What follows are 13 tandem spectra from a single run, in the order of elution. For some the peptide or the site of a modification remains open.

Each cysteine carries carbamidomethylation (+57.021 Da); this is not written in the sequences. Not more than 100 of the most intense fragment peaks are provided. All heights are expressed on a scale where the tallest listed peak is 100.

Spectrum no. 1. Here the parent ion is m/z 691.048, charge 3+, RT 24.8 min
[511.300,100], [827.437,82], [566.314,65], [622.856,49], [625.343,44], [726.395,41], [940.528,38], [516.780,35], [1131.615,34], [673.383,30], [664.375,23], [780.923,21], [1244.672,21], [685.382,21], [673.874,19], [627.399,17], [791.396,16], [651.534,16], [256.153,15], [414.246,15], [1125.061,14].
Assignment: KLRPFSSSEVITTNPPAAR (probable, 90%)
Mods: none
Precursor neutral mass: 2070.122 Da
Stretches of unproven order: K1-E9, P16-R19
Matched peaks: 511.300 [y5], 827.437 [y8], 566.314 [b10(2+)], 622.856 [b11(2+)], 625.343 [y6], 726.395 [y7], 940.528 [y9], 516.780 [b9(2+)], 1131.615 [b10], 673.383 [b12(2+)], 664.375 [b12-H2O(2+)], 780.923 [b14(2+)], 685.382 [precursor-NH3(3+)], 256.153 [y5(2+)], 414.246 [y4]

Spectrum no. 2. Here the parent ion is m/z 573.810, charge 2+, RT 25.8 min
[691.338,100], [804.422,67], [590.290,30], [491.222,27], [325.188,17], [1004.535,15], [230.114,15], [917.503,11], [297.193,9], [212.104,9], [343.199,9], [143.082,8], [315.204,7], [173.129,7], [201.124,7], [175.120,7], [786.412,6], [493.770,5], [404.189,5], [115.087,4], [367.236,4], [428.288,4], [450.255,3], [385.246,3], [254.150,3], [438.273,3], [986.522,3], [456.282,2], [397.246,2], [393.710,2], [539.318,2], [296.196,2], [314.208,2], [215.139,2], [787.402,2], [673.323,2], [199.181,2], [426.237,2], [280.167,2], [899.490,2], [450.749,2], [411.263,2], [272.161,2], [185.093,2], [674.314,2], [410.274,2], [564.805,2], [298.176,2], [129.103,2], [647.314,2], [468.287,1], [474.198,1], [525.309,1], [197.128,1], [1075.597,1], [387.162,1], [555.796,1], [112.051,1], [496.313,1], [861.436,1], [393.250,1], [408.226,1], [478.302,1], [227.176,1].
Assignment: AASLLTVSNDR (secure, 99%)
Mods: none
Precursor neutral mass: 1145.605 Da
Stretches of unproven order: N9-D10
Matched peaks: 691.338 [y6], 804.422 [y7], 590.290 [y5], 491.222 [y4], 325.188 [b4-H2O], 1004.535 [y9], 230.114 [b3], 917.503 [y8], 212.104 [b3-H2O], 343.199 [b4], 143.082 [b2], 315.204 [a4], 173.129 [internal SL-CO], 201.124 [internal SL], 175.120 [y1], 786.412 [y7-H2O], 493.770 [y9-H2O(2+)], 404.189 [y3], 115.087 [a2], 428.288 [a5], 450.255 [y8-H2O(2+)], 385.246 [internal ASLL], 254.150 [internal ASL-H2O], 438.273 [b5-H2O], 986.522 [y9-H2O], 456.282 [b5], 393.710 [y7-H2O(2+)], 539.318 [b6-H2O], 296.196 [internal SLL-H2O], 314.208 [internal SLL], 215.139 [internal LT], 787.402 [y7-NH3], 673.323 [y6-H2O], 199.181 [internal LL-CO], 899.490 [y8-H2O], 450.749 [y8-NH3(2+)], 272.161 [internal ASL], 674.314 [y6-NH3], 564.805 [precursor-H2O(2+)], 474.198 [y4-NH3], 197.128 [internal LT-H2O], 387.162 [y3-NH3], 227.176 [internal LL]

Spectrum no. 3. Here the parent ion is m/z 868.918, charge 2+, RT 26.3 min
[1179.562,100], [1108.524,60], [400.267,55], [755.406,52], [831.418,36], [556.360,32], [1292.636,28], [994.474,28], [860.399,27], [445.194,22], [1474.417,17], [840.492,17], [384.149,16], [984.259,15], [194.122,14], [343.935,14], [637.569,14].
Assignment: IDDTLANYCDGVPKR (secure, 99%)
Mods: only the fixed ones
Precursor neutral mass: 1735.821 Da
Stretches of unproven order: I1-T4, C9-D10, G11-V12, P13-R15
Matched peaks: 1179.562 [y10], 1108.524 [y9], 400.267 [y3], 831.418 [y7], 556.360 [y5], 1292.636 [y11], 994.474 [y8], 860.399 [precursor-NH3(2+)], 445.194 [b4]

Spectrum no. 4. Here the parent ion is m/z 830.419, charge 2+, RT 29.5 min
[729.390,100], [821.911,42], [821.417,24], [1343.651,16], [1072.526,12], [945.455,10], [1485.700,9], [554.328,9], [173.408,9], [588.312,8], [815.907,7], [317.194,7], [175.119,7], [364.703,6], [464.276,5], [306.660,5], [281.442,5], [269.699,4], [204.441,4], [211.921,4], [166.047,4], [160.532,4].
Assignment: SDKIRDDLEAAEAAR (probable, 90%)
Mods: none
Precursor neutral mass: 1658.823 Da
Stretches of unproven order: S1-D2, K3-D6, D7-E9, A10-E12
Matched peaks: 729.390 [y13(2+)], 821.911 [precursor-NH3(2+)], 821.417 [precursor-H2O(2+)], 1343.651 [b12], 1072.526 [b9], 945.455 [y9], 1485.700 [b14], 588.312 [y6], 317.194 [y3], 175.119 [y1]

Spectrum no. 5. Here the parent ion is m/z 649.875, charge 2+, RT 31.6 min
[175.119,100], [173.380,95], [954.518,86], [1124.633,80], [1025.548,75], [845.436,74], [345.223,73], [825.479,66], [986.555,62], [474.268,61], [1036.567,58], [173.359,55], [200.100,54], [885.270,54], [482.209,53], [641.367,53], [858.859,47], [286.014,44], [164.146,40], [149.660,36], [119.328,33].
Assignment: AILRELEEAVR (secure, 99%)
Mods: none
Precursor neutral mass: 1297.735 Da
Stretches of unproven order: A1-R4, E5-E7
Matched peaks: 175.119 [y1], 954.518 [b8], 1124.633 [b10], 1025.548 [b9], 845.436 [y7], 345.223 [y3], 825.479 [b7], 474.268 [y4], 641.367 [precursor-NH3(2+)]

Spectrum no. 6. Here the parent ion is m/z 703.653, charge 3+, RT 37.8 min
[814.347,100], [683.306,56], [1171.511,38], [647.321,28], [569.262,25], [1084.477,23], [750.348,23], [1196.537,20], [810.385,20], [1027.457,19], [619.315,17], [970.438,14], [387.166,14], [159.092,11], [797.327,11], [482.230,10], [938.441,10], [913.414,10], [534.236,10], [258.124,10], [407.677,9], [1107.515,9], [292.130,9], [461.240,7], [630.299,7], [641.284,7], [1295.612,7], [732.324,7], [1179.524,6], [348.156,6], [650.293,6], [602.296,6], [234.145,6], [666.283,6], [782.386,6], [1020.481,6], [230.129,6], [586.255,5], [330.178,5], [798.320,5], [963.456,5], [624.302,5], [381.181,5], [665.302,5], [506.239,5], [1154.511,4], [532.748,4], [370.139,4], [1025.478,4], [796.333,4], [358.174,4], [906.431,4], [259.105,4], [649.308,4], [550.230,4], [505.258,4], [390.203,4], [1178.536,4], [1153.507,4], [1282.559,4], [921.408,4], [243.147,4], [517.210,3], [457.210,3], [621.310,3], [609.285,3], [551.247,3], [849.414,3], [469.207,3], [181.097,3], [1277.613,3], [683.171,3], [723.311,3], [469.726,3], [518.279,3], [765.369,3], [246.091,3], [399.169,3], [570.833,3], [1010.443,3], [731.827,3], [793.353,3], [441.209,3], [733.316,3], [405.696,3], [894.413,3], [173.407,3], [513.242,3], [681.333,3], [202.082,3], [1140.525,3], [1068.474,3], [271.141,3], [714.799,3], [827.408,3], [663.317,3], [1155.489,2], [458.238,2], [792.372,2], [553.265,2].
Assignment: WAEFLYQSGGGVMNSTM[Oxidation]SK (secure, 99%)
Mods: oxidation on M17
Precursor neutral mass: 2107.937 Da
Stretches of unproven order: W1-A2, S18-K19
Matched peaks: 814.347 [y7], 683.306 [y6], 1171.511 [y12], 647.321 [b5], 569.262 [y5], 1084.477 [y11], 750.348 [y7-CH4SO], 1196.537 [b11], 810.385 [b6], 1027.457 [y10], 970.438 [y9], 387.166 [b3], 159.092 [imm. W], 797.327 [y7-NH3], 482.230 [y4], 938.441 [b7], 913.414 [y8], 534.236 [b4], 258.124 [b2], 407.677 [y7(2+)], 1107.515 [y12-CH4SO], 292.130 [internal YQ], 461.240 [internal AEFL], 641.284 [y13-H2O(2+)], 1295.612 [b12], 1179.524 [b11-NH3], 348.156 [internal AEF], 650.293 [y13(2+)], 234.145 [y2], 666.283 [y6-NH3], 782.386 [a6], 1020.481 [y11-CH4SO], 230.129 [a2], 586.255 [y12(2+)], 963.456 [y10-CH4SO], 381.181 [y3], 506.239 [a4], 1154.511 [y12-H2O iso1], 1025.478 [b8], 796.333 [y7-H2O], 906.431 [y9-CH4SO], 259.105 [internal SGGG], 390.203 [internal EFL], 1178.536 [b11-H2O], 1153.507 [y12-H2O], 921.408 [b7-NH3], 457.210 [y8(2+)], 551.247 [y5-H2O], 849.414 [y8-CH4SO], 723.311 [y14-NH3(2+)], 246.091 [internal MN], 731.827 [y14(2+)], 202.082 [internal NS], 271.141 [internal GGGV], 792.372 [b6-H2O], 553.265 [internal EFLY]

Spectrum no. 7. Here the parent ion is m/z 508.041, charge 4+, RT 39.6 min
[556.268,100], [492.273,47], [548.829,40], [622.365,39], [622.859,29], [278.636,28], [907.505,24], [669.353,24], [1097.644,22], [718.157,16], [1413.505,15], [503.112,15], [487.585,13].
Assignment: QLIAIHPDLLFVLPM[Oxidation]HR (uncertain, 60%)
Precursor neutral mass: 2028.135 Da
Matched peaks: 556.268 [y4], 548.829 [b10-H2O(2+)], 622.365 [b11-H2O(2+)], 622.859 [b11-NH3(2+)], 278.636 [y4(2+)], 669.353 [y5], 1097.644 [b10-NH3]

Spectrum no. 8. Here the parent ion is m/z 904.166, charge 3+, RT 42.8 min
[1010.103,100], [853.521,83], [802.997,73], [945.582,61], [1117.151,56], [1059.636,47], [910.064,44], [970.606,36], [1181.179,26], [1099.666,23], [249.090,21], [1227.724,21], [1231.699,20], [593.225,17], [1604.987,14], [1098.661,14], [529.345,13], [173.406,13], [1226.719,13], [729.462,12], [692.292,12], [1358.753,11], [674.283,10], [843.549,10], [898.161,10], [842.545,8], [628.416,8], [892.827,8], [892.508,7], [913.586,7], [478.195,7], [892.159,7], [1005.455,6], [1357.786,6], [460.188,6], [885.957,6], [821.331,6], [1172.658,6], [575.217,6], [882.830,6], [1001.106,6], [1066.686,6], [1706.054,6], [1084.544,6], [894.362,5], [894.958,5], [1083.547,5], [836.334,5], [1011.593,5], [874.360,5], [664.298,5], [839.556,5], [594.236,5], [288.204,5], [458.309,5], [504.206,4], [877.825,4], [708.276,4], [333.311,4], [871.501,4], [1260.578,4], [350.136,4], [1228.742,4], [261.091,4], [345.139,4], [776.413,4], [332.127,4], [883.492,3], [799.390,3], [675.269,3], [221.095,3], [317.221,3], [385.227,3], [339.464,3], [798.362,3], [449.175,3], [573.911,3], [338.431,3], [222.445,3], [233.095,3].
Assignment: M[Oxidation]TTQDVEAITPQSLINIRPVVAAVK (secure, 99%)
Mods: oxidation on M1
Precursor neutral mass: 2709.476 Da
Stretches of unproven order: M1-T2, P11-I15, N16-I17, R18-A22, A23-K25
Matched peaks: 1010.103 [y19(2+)], 853.521 [y16(2+)], 802.997 [y15(2+)], 945.582 [y18(2+)], 1117.151 [y21(2+)], 1059.636 [y20(2+)], 910.064 [y17(2+)], 1181.179 [y22(2+)], 249.090 [b2], 1231.699 [y23(2+)], 593.225 [b5], 1604.987 [y15], 692.292 [b6], 674.283 [b6-H2O], 898.161 [precursor-H2O(3+)], 478.195 [b4], 1005.455 [b9], 460.188 [b4-H2O], 821.331 [b7], 1172.658 [y22-NH3(2+)], 575.217 [b5-H2O], 882.830 [precursor-CH4SO(3+)], 1001.106 [y19-H2O(2+)], 1066.686 [y10], 1706.054 [y16], 874.360 [b8-H2O], 664.298 [a6], 839.556 [y8], 350.136 [b3], 345.139 [internal TQD], 332.127 [b3-H2O], 675.269 [b6-NH3], 221.095 [a2], 317.221 [y3]

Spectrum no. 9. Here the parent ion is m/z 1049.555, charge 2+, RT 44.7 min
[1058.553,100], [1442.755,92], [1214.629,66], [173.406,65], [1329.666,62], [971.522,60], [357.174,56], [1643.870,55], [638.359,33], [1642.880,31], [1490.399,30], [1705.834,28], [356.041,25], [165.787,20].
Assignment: QDLVTVLDGVSPDELASAIR (probable, 90%)
Mods: none
Precursor neutral mass: 2097.095 Da
Stretches of unproven order: Q1-L3, T5-V6, G9-V10, P12-R20
Matched peaks: 1058.553 [y10], 1442.755 [y14], 1214.629 [y12], 1329.666 [y13], 971.522 [y9], 357.174 [b3], 1643.870 [y16 iso1], 638.359 [b6-H2O], 1642.880 [y16]

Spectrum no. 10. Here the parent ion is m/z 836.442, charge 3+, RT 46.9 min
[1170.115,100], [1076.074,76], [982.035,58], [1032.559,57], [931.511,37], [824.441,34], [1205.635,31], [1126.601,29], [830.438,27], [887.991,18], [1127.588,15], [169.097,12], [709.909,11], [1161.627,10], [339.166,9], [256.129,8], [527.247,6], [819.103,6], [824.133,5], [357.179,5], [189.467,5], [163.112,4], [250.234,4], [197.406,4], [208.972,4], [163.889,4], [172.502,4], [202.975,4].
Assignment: PASTSTTSGALDEVLFTLGQSLRR (probable, 90%)
Mods: none
Precursor neutral mass: 2506.304 Da
Stretches of unproven order: G9-D12, E13-R24
Matched peaks: 1170.115 [y22(2+)], 1076.074 [y20(2+)], 982.035 [y18(2+)], 1032.559 [y19(2+)], 931.511 [y17(2+)], 1205.635 [y23(2+)], 1126.601 [y21(2+)], 830.438 [precursor-H2O(3+)], 887.991 [y16(2+)], 169.097 [b2], 709.909 [y12(2+)], 339.166 [b4-H2O], 256.129 [b3], 527.247 [b6-H2O], 357.179 [b4]

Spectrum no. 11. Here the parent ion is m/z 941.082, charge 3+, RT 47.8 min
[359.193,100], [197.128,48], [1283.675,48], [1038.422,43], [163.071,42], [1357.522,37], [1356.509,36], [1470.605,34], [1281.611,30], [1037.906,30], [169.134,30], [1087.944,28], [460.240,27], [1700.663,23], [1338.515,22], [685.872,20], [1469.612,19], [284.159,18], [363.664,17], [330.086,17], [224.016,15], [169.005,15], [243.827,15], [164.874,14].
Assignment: FDTSEMGGDWTEICAYGTAVVATPVSG (uncertain, 60%)
Precursor neutral mass: 2820.224 Da
Matched peaks: 359.193 [y4], 163.071 [y2], 1357.522 [b12 iso1], 1356.509 [b12], 1470.605 [b13 iso1], 460.240 [y5], 1700.663 [b15], 1338.515 [b12-H2O], 1469.612 [b13], 284.159 [internal PVS]

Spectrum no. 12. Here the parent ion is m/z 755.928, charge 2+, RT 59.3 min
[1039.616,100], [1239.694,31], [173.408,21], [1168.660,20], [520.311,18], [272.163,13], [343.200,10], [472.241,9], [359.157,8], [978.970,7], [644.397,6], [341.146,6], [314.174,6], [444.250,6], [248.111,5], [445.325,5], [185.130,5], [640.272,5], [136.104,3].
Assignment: SAIAEPINAIVDAVK (probable, 90%)
Mods: none
Precursor neutral mass: 1509.841 Da
Stretches of unproven order: S1-I3, P6-A9, I10-K15
Matched peaks: 1039.616 [y10], 1239.694 [y12], 1168.660 [y11], 520.311 [y10(2+)], 272.163 [b3], 343.200 [b4], 472.241 [b5], 644.397 [y6], 314.174 [internal IAE], 185.130 [internal AI]

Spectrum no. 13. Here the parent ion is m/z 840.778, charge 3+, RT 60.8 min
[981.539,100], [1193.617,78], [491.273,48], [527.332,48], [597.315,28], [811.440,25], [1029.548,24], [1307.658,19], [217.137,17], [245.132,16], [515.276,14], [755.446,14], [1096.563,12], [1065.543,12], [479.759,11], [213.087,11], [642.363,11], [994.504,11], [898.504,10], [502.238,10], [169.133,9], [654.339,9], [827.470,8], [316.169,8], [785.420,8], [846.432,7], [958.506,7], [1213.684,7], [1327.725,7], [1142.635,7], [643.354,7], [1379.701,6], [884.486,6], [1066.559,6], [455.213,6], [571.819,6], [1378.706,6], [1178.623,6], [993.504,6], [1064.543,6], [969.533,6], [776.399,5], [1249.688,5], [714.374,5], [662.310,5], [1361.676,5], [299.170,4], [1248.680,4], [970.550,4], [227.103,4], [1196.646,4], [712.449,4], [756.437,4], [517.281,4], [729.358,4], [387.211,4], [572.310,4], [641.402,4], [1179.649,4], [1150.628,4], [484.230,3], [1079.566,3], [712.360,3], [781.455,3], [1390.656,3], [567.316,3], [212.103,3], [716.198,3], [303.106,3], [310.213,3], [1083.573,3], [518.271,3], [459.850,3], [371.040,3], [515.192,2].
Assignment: LMAADPIVFALANPDPEIDPALAR (secure, 99%)
Mods: none
Precursor neutral mass: 2519.312 Da
Stretches of unproven order: L1-M2, P6-I7, P20-R24
Matched peaks: 981.539 [y9], 1193.617 [y11], 491.273 [y9(2+)], 527.332 [y5], 597.315 [y11(2+)], 811.440 [b8], 1029.548 [b10], 1307.658 [y12], 217.137 [a2], 245.132 [b2], 755.446 [y7], 1096.563 [y10], 213.087 [internal DP], 642.363 [y6], 502.238 [b5], 654.339 [y12(2+)], 316.169 [b3], 846.432 [y16-H2O(2+)], 958.506 [b9], 1213.684 [b12], 1327.725 [b13], 1142.635 [b11], 1379.701 [y13 iso1], 884.486 [y8], 455.213 [internal DPEI], 1378.706 [y13], 1361.676 [y13-NH3], 299.170 [internal LAN], 227.103 [internal PE], 387.211 [b4], 641.402 [internal PIVFAL], 484.230 [b5-H2O], 712.360 [b7], 212.103 [internal NP], 310.213 [internal PIV]

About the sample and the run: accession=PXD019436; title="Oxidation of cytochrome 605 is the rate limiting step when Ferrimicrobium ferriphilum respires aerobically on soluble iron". Material from Ferrimicrobium acidiphilum DSM 19497 was analysed. Digestion protease: trypsin. MS instrument: Orbitrap Fusion | fragmentation: HCD.